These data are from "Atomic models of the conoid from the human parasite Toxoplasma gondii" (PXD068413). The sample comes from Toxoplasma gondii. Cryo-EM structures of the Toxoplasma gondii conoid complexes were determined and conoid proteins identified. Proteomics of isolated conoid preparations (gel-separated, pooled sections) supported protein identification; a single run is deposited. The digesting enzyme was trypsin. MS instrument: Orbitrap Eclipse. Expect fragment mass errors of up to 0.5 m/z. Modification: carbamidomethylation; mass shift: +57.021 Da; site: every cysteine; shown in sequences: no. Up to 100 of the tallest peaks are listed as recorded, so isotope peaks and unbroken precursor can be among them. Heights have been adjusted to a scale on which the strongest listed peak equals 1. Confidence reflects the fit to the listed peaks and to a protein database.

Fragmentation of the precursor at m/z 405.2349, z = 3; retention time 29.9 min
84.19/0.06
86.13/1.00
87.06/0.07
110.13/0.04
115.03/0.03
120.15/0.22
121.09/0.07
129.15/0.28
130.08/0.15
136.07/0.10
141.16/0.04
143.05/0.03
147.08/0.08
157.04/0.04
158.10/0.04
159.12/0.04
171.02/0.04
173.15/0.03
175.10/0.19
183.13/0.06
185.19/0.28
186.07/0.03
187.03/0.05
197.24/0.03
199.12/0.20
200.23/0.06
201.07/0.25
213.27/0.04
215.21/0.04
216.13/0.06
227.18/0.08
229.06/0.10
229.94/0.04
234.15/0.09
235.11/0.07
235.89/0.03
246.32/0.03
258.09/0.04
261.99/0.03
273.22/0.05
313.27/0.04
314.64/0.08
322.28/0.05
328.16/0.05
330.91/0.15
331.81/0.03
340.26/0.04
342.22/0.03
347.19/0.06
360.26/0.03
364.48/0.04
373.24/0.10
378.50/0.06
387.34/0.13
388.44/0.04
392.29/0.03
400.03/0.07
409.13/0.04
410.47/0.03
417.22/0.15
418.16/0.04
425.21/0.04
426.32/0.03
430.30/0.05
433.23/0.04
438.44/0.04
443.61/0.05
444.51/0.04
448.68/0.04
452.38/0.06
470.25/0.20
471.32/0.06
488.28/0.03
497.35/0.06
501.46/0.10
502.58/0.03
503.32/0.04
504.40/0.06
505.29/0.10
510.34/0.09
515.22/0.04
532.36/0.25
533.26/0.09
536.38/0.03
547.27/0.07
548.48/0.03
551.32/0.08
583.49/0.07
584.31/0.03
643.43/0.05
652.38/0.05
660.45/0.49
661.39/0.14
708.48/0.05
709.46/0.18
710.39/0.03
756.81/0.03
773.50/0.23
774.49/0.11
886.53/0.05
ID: LVDLIKDNQR
Match confidence: almost certain
Modified residues: none
Formula: C52H92N16O17
Monoisotopic mass: 1212.6826 Da
Mass error: +0.2 ppm
Matched intensity: 40%
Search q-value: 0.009
Residues the ladder does not order: L1-V2, N8-Q9
Peak labels: immonium L/I at 86.13; y1 at 175.10; a2 at 185.19; b2 at 213.27; b3 at 328.16; y5++ at 330.91; y6++ at 387.34; y3 at 417.22; y3 isotope at 418.16; y8++ at 501.46; y4 at 532.36; y4 isotope at 533.26; y5 at 660.45; y5 isotope at 661.39; y6 at 773.50; y6 isotope at 774.49; y7 at 886.53